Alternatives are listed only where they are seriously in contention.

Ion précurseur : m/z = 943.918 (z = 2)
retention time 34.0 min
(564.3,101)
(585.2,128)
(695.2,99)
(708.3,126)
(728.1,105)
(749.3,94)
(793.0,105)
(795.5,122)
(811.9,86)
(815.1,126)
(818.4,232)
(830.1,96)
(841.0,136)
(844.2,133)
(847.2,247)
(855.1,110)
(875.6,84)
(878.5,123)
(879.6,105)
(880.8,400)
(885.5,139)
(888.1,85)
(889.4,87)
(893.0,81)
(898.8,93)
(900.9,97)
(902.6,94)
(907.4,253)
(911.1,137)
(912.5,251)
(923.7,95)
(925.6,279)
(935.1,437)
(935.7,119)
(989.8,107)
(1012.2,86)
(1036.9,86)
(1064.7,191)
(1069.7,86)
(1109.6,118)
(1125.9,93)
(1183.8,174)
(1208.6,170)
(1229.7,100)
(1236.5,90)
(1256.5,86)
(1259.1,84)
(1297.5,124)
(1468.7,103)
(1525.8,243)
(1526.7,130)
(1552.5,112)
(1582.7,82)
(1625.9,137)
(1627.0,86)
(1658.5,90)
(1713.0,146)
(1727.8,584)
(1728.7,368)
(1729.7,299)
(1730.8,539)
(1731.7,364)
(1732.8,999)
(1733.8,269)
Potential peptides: {"(+304.21)-GGGGGGGGGGGC(+57.02)SGSGSSASR": "confident"}
Calculated mass: 1885.8258 Da | Share of listed intensity explained: 22% | Bond coverage: 11 of 20 | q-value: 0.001 | Neutral mass: 1885.821 Da
Peak labels:
  564.3 y6
  795.5 y9
  818.4 b9
  875.6 b10
  935.1 parent-18^2
  1069.7 y12
  1109.6 y13-17
  1183.8 y14
  1236.5 b14
  1297.5 y16
  1468.7 y19
  1525.8 y20
  1526.7 y20+i
  1625.9 b19
  1627.0 b19+i
  1713.0 b20

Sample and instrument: Material from Homo sapiens was analysed. Conditions of this sample: strain: HEK293A; material: cells; extract: streptavidin pulldown of biotinylated proteins; multiplexed conditions: Galphaq(Q209L)-TurboID, Galphaq(wild type)-TurboID, TurboID-CaaX control. Digestion protease: trypsin. Fragmentation by CID; spectra measured on Orbitrap Fusion. Fragment m/z values are accurate only to about 0.5.